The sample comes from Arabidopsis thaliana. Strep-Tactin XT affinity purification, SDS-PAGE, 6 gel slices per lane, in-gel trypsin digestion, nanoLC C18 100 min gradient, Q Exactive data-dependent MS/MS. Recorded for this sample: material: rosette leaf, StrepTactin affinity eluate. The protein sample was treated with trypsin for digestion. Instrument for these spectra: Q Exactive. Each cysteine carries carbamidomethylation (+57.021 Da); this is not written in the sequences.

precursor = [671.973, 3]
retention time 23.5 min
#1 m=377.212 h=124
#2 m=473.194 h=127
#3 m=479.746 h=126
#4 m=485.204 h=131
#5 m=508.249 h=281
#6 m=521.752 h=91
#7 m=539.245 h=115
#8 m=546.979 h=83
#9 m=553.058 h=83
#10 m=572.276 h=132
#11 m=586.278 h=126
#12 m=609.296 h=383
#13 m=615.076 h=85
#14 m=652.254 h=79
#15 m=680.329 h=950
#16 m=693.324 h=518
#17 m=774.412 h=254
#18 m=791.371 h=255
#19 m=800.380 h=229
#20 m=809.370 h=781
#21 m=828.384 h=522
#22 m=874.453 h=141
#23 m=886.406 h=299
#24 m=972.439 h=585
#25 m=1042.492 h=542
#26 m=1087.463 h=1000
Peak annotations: 1087.46 [y(9)], 680.33 [y(6)], 809.37 [y(7)], 972.44 [y(8)], 1042.49 [b(9)], 828.38 [b(7)], 609.30 [y(5)], 886.41 [y(15)++], 508.25 [y(4)], 791.37 [y(7)-H2O], 521.75 [b(9)++]
Best candidate: NQLDKNDVDYEATMETK
How sure: very strong, 99%
Mods: none
Theoretical neutral mass: 2012.8997 Da
Bond coverage: 8 of 16